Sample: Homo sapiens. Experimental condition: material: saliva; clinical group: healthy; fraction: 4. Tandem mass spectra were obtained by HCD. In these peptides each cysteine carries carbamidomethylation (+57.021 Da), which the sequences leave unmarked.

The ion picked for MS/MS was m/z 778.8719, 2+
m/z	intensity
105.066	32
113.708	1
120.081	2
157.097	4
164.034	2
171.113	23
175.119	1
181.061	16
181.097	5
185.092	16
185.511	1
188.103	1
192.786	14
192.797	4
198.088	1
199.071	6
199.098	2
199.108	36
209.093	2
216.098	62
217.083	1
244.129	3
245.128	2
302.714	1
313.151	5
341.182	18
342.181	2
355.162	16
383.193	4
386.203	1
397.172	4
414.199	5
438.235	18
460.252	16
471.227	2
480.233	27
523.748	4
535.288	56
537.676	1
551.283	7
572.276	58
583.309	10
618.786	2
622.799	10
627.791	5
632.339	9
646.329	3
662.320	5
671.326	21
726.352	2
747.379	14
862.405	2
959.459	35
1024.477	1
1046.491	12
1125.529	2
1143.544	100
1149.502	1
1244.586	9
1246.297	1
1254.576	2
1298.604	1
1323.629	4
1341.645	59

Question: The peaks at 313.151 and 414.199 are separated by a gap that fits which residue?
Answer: The residue matching the gap of 101.048 is threonine (T), residue mass 101.048.

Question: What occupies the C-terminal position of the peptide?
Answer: Arginine, symbol R.

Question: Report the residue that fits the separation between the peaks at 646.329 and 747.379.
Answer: Gap of 101.050 observed, consistent with residue mass 101.048 for threonine (T).

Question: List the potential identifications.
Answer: SQPTPSPDTWPTSR
Match confidence: very strong

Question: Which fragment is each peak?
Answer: 1143.544: y10; 216.098: b2; 1341.645: y12; 572.276: y10²⁺; 199.108: int PT; 959.459: y8; 480.233: y8²⁺; 171.113: int PT-CO; 671.326: y12²⁺; 460.252: y4; 185.092: int PS; 747.379: y6; 1046.491: y9; 622.799: y11²⁺; 1244.586: y11; 199.071: b2-NH3; 414.199: b4; 662.320: y12-H2O²⁺; 181.097: int PT-H2O; 313.151: b3; 157.097: int PS-CO; 1323.629: y12-H2O; 383.193: int PTPS; 397.172: b4-NH3; 523.748: y9²⁺; 646.329: y5; 471.227: y8-H2O²⁺; 862.405: y7; 726.352: y13-H2O²⁺; 1125.529: y10-H2O; 188.103: a2; 198.088: b2-H2O; 175.119: y1; 386.203: a4; 217.083: int DT

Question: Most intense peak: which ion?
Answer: The identity of the m/z 1143.544 peak is y10: the last 10 residues (PSPDTWPTSR), charge 1+.